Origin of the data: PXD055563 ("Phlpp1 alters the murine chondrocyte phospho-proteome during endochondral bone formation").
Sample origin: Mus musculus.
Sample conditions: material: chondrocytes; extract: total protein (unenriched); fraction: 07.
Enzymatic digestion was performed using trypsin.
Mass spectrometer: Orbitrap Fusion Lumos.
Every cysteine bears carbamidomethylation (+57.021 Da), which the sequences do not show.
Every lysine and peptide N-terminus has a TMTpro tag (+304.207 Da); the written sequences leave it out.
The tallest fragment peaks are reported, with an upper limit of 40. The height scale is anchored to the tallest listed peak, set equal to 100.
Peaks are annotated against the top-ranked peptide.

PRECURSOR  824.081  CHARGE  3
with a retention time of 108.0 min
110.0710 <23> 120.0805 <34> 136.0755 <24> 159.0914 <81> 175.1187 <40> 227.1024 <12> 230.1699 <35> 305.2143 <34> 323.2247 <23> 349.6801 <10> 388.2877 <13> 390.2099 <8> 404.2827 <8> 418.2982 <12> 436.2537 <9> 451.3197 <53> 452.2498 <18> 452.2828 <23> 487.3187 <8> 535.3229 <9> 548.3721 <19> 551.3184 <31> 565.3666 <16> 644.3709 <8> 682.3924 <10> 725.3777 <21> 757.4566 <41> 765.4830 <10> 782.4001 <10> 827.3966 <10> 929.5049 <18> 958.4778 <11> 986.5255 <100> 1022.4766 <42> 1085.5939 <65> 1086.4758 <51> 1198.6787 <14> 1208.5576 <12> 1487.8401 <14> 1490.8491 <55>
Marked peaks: y1 at 175.12, y5 at 644.37, y6 at 757.46, y8 at 929.50, y9 at 986.53, y10 at 1085.59, y11 at 1198.68, b1 at 452.25, b2 at 551.32, b4 at 827.40, b7 at 1086.48, b2-CH4SO at 487.32, b7-CH4SO at 1022.48, b8-CH4SO at 1208.56, imm. W at 159.09, cleaved tag at 305.21
Potential peptides:
1. M(+15.99)VM(+15.99)ESGDWLVGGDLQVLER - 0.99
Formula: C100[13C]7H173N25[15N]2O35S2; Matched intensity: 55%; Bonds covered: 11 of 18; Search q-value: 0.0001; Observed mass: 2469.221 Da; Order not shown by the fragments: M3-E4, S5-D7, G12-D13, Q15-E18